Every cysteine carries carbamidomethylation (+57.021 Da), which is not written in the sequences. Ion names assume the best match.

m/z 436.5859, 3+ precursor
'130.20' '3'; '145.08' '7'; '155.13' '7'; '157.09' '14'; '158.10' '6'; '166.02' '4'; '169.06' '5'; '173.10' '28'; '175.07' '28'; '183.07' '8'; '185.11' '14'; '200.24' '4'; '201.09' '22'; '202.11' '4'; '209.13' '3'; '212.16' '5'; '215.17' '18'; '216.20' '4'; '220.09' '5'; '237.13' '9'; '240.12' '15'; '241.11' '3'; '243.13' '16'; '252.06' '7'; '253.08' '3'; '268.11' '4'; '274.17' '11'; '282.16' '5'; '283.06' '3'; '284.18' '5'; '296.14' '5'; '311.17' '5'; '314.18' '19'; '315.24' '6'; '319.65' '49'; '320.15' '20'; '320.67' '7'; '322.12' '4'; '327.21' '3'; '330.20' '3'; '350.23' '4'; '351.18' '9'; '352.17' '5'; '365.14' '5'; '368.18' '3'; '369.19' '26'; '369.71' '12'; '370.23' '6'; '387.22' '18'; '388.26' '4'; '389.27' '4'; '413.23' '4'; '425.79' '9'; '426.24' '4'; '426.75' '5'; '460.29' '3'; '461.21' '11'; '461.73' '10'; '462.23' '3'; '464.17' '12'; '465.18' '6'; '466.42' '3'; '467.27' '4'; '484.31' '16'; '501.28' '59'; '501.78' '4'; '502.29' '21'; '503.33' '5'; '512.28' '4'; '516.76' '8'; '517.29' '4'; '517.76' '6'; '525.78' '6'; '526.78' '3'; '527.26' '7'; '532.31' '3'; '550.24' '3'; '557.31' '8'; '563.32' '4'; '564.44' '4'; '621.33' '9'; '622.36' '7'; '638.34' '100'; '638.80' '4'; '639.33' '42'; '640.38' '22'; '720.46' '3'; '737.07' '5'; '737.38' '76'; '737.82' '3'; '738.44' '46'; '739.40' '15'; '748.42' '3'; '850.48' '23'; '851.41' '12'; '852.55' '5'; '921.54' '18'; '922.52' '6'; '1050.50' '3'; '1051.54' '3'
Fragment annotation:
175.07 → y1
274.17 → y2
387.22 → y3
501.28 → y4
638.34 → y5
319.65 → y5(2+)
737.38 → y6
369.71 → y6(2+)
850.48 → y7
425.79 → y7(2+)
1050.50 → y9
525.78 → y9(2+)
351.18 → y9(3+)
145.08 → b2
157.09 → y1-H2O
484.31 → y4-NH3
621.33 → y5-NH3
240.12 → b3-H2O
461.21 → y8(2+) or b9(2+)
921.54 → y8 or b9
388.26 → y3 13C
851.41 → y7 13C
Shortlist:
  GSLEAIVHNLVR [almost certain]
Elemental formula: C57H98N18O17; Precursor error: +0.1 ppm; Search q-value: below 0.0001; Species: Trichodesmium erythraeum; Residues whose order the peaks leave open: G1-S2, E4-A5

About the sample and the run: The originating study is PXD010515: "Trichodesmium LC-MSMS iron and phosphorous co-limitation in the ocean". Material from Trichodesmium erythraeum IMS101 was analysed. The sample: strain: IMS101. Protein digestion was performed with trypsin. Spectrometer: Orbitrap Fusion. The fragment scans are low resolution (about ±0.5 m/z).